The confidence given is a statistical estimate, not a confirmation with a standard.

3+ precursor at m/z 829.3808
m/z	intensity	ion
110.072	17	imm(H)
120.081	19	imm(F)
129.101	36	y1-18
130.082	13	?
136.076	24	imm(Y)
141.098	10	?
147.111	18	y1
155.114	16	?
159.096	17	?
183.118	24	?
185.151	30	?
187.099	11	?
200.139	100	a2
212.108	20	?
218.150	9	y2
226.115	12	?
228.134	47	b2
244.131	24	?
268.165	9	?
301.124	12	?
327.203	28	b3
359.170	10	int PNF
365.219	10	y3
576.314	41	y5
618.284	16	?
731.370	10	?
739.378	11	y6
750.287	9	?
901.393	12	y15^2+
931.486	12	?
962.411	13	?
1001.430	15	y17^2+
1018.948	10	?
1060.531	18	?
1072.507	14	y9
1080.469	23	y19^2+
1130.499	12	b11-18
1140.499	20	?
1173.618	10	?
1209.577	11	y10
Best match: NLVSAAEGENYEHTTMYPNFAK - 99%
Formula: C109H160N28O37S; Monoisotopic mass: 2485.1220 Da; Mass error: -0.6 ppm; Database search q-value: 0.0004; Order taken from the database: N1-L2, S4-A5, A6-E7, G8-E12, T14-M16, P18-N19

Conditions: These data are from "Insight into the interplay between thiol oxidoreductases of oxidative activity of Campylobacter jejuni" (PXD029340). Organism: Campylobacter jejuni subsp. jejuni 81116. Periplasmic extracts (TSE osmotic shock), TCA precipitation, TCEP reduction, MMTS blocking, trypsin digestion, Oasis SPE; nanoAcquity UPLC BEH C18 (160 min ACN gradient) coupled to Q Exactive; pooled samples also measured in three m/z ranges. Experimental condition: strain: 81116; genome: CP000814; material: cells; extract: periplasmic proteins (osmotic shock, TCA precipitation); medium: BHI with 5% fetal bovine serum; time: 16-18 h; setting: microaerobic, 37 °C. The sample was digested using trypsin. These spectra were measured on Q Exactive.